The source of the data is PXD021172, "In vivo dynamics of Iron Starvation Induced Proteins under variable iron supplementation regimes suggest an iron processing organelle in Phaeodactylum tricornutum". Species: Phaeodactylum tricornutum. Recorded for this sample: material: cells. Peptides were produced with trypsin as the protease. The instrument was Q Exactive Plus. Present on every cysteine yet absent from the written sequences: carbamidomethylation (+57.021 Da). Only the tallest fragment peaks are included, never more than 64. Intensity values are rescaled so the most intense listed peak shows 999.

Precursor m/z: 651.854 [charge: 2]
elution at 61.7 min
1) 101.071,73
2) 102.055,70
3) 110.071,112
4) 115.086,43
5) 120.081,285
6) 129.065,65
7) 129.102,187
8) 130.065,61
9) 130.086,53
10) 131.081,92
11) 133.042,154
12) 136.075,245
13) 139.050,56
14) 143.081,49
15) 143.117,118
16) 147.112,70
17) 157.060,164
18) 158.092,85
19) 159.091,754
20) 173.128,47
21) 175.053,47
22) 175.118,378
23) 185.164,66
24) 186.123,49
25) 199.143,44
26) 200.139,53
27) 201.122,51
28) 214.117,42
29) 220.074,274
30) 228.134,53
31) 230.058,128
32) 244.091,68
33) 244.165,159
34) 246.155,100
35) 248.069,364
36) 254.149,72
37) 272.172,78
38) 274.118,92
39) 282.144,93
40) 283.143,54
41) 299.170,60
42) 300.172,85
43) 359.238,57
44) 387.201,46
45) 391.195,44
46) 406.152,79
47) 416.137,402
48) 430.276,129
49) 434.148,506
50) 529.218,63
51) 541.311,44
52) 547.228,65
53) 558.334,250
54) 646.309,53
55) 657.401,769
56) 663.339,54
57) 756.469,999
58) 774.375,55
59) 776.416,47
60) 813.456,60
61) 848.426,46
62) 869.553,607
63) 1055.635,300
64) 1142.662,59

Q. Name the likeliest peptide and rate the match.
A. CSWLVVQALAR
Estimated probability: 99%
Other possibilities: nothing close

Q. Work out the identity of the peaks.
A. Imm-Q 101.071, a1 133.042, y1-NH3 158.092, Imm-W 159.091, y1 175.118, int. VV 199.143, int. VQ-CO 200.139, a2 220.074, int. VQ 228.134, b2-H2O 230.058, y2 246.155, b2 248.069, int. WL-CO 272.172, int. SW 274.118, int. VQA 299.170, int. WL 300.172, y3 359.238, int. SWL 387.201, a3 406.152, b3-H2O 416.137, y4 430.276, b3 434.148, b4-H2O 529.218, y5-NH3 541.311, b4 547.228, y5 558.334, y6 657.401, y7 756.469, y8 869.553, y9 1055.635, y10 1142.662

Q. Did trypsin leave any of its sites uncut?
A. Zero.